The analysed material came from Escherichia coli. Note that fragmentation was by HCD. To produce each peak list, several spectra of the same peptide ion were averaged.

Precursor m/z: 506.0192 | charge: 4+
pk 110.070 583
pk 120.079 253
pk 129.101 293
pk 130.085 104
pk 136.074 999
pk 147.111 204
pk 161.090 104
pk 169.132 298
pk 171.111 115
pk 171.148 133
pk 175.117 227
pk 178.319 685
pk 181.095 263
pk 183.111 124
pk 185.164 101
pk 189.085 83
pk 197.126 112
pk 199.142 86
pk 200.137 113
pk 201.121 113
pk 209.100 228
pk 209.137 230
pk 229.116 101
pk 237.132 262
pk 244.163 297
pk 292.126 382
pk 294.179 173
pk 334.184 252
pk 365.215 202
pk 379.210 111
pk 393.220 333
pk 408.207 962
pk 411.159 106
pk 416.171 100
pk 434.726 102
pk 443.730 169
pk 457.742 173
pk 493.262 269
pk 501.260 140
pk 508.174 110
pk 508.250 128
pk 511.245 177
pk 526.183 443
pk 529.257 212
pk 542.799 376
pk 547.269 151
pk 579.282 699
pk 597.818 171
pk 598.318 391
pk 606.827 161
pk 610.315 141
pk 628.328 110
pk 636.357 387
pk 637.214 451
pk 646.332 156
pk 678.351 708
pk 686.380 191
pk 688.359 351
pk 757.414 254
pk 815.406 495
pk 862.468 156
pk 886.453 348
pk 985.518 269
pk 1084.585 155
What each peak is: 147.111 y(1), 244.163 y(2), 501.260 y(5), 686.380 y(7), 757.414 y(8), 379.210 y(8)++, 886.453 y(9), 443.730 y(9)++, 985.518 y(10), 493.262 y(10)++, 1084.585 y(11), 542.799 y(11)++, 606.827 y(12)++, 688.359 y(13)++, 189.085 b(2), 547.269 b(6), 646.332 b(7), 129.101 y(1)-H2O, 130.085 y(1)-NH3, 434.726 y(9)-H2O++, 597.818 y(12)-H2O++, 598.318 y(12)-NH3++, 416.171 b(5)-H2O, 529.257 b(6)-H2O, 628.328 b(7)-H2O, 161.090 a(2), 136.074 immonium Y
Top candidate: TSSTGLVYQVVEAGKGEAPK, near certain
PTMs: none | Molecular formula: C88H145N23O31 | Calculated mass: 2020.0477 Da | Explained intensity: 37% | Backbone bonds with an ion: 12 of 19 | Source protein: FKBP-type peptidyl-prolyl cis-trans isomerase FkpA (fkpA, P45523) | Organism: Escherichia coli | Residues the ladder does not order: T1-S2, S3-L6, G14-K15, G16-A18